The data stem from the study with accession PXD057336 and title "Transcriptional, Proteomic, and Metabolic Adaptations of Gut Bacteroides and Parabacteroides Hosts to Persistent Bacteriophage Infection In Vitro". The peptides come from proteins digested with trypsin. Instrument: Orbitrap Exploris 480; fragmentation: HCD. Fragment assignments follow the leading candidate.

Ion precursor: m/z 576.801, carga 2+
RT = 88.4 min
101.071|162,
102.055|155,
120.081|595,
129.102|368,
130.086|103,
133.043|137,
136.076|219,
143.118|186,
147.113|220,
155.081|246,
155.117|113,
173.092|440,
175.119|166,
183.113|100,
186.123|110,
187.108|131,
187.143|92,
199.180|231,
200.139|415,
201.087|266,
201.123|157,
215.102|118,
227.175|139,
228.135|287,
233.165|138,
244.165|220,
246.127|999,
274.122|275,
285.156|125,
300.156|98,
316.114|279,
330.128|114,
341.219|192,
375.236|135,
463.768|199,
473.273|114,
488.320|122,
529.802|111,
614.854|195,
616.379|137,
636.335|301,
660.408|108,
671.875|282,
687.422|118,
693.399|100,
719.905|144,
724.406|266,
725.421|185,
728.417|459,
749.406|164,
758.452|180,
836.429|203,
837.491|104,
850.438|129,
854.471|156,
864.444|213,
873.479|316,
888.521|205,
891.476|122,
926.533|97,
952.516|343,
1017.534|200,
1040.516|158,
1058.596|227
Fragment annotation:
y1 147.113
y6 724.406
y7 837.491
y8 952.516
b2 201.087
b3 316.114
y1-H2O 129.102
y1-NH3 130.086
y6-CH4SO 660.408
y8-CH4SO 888.521
a2 173.092
imm E 102.055
imm F 120.081
Suggested sequence: AEDLFM[Oxidation]LGIK [fairly high, 90%]
Modifications: oxidation on M6
Chemical formula: C52H85N11O16S
Calculated mass: 1151.5896 Da
Explained intensity: 26%
Backbone bonds with an ion: 4 of 9
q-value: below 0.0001
Residues the ladder does not order: A1-E2, F5-I9
Another precursor seems to contribute: C[Carbamidomethyl]ILNGLGKDAAQIISR (3+, m/z 576.99): y1 175.119, b2 274.122, y3 375.236, y4 488.320, y5 616.379, y7 758.452, y8 873.479, y10 1058.596